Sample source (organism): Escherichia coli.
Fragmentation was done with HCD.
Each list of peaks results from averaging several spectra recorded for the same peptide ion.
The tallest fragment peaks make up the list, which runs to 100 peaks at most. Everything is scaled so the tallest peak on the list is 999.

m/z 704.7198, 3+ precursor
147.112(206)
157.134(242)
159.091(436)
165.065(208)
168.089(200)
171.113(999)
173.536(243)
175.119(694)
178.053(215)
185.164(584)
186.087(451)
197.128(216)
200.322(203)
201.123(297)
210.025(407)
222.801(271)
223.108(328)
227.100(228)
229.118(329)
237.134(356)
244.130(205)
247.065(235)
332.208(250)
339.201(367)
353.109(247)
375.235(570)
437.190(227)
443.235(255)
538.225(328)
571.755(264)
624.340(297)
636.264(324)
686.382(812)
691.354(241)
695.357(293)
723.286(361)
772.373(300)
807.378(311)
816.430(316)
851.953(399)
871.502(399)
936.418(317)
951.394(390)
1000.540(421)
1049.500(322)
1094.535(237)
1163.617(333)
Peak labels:
* 171.113 = b2
* 686.382 = y6
* 175.119 = y1
* 375.235 = y3
* 1000.540 = y9
* 851.953 = y15²⁺
* 871.502 = y8
* 339.201 = b4
* 1163.617 = y10
* 816.430 = y14²⁺
* 624.340 = y17³⁺
Proposed peptide: IGAPAAVQIQYQ(deam)GKPVDLSR (confidence 98%)
Modified residues: deamidation on Q12
Calculated mass: 2111.1375 Da
Bonds covered: 11 of 19
Taxon: Escherichia coli
Stretches of unproven order: I1-G2, V7-Q10, G13-K14, P15-D17, L18-S19